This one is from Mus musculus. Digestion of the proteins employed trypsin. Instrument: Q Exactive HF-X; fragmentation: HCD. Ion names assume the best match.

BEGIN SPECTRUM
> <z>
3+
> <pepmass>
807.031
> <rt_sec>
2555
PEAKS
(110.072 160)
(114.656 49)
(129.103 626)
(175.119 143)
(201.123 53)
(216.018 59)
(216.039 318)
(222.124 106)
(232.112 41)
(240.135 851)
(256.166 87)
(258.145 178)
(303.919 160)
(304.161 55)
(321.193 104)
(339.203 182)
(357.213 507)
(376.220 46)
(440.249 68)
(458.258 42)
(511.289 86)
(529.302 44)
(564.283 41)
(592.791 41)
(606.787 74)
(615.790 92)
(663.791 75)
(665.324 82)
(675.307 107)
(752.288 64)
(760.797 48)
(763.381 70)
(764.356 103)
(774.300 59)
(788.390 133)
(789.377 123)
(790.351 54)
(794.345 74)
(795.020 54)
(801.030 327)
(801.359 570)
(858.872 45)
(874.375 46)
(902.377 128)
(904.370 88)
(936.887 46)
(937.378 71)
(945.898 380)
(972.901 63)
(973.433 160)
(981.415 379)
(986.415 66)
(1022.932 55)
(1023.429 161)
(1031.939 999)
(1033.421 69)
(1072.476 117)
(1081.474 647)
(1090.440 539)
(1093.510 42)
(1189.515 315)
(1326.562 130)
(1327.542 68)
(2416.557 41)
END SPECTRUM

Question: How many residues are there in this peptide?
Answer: Length: 21 residues.

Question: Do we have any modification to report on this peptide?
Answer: Nope.

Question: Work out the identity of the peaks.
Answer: y1 at 175.119 | y2 at 304.161 | y5 at 675.307 | y7 at 904.370 | y8 at 1033.421 | y9 at 1090.440 | y10 at 1189.515 | y11 at 1326.562 | y11++ at 663.791 | y13++ at 794.345 | y14++ at 858.872 | y15++ at 902.377 | y16++ at 945.898 | y17++ at 981.415 | y18++ at 1031.939 | y19++ at 1081.474 | b2 at 258.145 | b3 at 357.213 | b4 at 458.258 | b5 at 529.302 | b10 at 1093.510 | b11++ at 615.790 | b12++ at 665.324 | y16-H2O++ at 936.887 | y16-NH3++ at 937.378 | y17-NH3++ at 972.901 | y18-H2O++ at 1022.932 | y18-NH3++ at 1023.429 | y19-H2O++ at 1072.476 | b2-H2O at 240.135 | b3-H2O at 339.203 | b4-H2O at 440.249 | b5-H2O at 511.289 | b11-H2O++ at 606.787 | precursor-H2O+++ at 801.030 | precursor-NH3+++ at 801.359 | internal VT at 201.123 | H immonium at 110.072

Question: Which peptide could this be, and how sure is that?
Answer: EKVTASSENFHVGENDENQER
Certainty: 0.99
Competing matches: none

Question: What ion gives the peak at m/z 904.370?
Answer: mz=904.370; ion=y7; description=the last 7 residues (NDENQER), charge 1+

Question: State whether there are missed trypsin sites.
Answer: Missed after K2; count 1.

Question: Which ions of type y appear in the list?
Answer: y1, y2, y5, y7, y8, y9, y10, y11, y13, y14, y15, y16, y17, y18 and y19.